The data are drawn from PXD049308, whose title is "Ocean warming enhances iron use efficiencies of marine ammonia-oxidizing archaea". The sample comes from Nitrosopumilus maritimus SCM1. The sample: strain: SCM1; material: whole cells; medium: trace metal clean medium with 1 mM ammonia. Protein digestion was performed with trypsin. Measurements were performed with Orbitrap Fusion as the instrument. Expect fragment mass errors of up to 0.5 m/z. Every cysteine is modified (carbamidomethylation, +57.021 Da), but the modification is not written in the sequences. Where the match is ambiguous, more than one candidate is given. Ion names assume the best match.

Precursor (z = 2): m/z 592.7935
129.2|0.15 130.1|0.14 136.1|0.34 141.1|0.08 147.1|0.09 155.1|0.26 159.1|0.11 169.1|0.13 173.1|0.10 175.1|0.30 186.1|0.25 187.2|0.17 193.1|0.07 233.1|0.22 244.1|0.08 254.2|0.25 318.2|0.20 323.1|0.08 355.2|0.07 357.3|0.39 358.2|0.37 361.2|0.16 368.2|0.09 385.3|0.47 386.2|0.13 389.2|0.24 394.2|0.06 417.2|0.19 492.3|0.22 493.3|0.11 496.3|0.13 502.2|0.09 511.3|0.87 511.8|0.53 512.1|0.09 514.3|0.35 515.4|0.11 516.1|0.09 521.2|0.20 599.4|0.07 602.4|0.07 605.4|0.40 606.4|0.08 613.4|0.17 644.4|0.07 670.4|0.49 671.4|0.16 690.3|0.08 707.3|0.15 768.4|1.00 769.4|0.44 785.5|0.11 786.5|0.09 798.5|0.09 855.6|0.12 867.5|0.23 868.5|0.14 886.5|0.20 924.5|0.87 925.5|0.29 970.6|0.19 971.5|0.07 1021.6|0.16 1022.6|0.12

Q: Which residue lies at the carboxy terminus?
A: Arginine, R.

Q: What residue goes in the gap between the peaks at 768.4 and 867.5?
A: Subtraction gives 99.1, which matches the residue mass of valine (V) (99.1).

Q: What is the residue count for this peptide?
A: Peptide length = 10 residues.

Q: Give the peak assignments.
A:
  175.1 y1
  361.2 y3
  492.3 y4
  605.4 y5
  768.4 y6
  867.5 y7
  924.5 y8
  1021.6 y9
  511.3 y9(2+)
  318.2 b3
  417.2 b4
  233.1 a2
  389.2 a4
  606.4 y5 M+1
  769.4 y6 M+1
  868.5 y7 M+1
  925.5 y8 M+1
  1022.6 y9 M+1

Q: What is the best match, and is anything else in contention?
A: YPGVYLMGER (almost certain, 99%)

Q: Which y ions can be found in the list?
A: y1, y3, y4, y5, y6, y7, y8 and y9.

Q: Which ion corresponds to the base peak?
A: m/z: 768.4 | Ion: y6 | Description: the last 6 residues (YLMGER), charge 1+

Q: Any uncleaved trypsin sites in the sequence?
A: The peptide contains none.